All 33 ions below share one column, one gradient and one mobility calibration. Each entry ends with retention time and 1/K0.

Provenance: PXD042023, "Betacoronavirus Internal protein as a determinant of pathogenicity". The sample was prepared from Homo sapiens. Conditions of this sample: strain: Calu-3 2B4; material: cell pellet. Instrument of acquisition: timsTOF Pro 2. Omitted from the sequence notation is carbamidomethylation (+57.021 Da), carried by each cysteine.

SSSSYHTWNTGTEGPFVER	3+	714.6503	30.0	0.881
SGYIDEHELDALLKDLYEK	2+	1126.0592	50.1	1.308
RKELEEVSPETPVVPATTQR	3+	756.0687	26.3	0.933
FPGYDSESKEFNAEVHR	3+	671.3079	28.3	0.916
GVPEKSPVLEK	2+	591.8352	16.2	0.916
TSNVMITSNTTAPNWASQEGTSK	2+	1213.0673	34.2	1.276
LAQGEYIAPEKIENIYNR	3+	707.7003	36.7	0.922
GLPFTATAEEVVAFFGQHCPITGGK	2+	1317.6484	54.8	1.458
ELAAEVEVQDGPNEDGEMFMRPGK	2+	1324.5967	38.8	1.395
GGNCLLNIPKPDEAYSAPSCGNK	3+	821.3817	36.0	0.965
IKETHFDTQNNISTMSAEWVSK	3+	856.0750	34.9	0.998
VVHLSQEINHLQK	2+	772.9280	20.8	1.059
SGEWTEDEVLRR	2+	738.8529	26.9	1.015
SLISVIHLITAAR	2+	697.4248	47.8	1.029
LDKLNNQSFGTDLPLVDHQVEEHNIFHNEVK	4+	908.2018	40.0	1.112
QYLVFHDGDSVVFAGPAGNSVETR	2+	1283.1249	41.2	1.315
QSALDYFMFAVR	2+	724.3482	51.3	0.995
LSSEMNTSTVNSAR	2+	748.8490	19.0	0.981
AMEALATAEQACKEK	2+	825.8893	22.5	1.137
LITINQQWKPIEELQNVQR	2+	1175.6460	43.0	1.283
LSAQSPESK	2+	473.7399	10.7	0.806
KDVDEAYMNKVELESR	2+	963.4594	25.6	1.125
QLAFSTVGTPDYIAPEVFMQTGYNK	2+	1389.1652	51.2	1.384
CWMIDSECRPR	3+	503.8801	25.8	0.812
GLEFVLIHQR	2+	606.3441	36.7	0.955
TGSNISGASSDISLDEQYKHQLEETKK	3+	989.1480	27.6	1.069
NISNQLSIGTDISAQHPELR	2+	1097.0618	37.2	1.303
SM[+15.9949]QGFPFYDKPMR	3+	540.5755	31.7	0.802
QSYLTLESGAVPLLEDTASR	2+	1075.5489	48.1	1.236
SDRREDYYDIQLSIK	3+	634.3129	33.3	0.875
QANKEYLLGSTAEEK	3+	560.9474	20.0	0.839
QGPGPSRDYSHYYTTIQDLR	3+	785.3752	33.0	0.982
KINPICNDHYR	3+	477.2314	13.1	0.762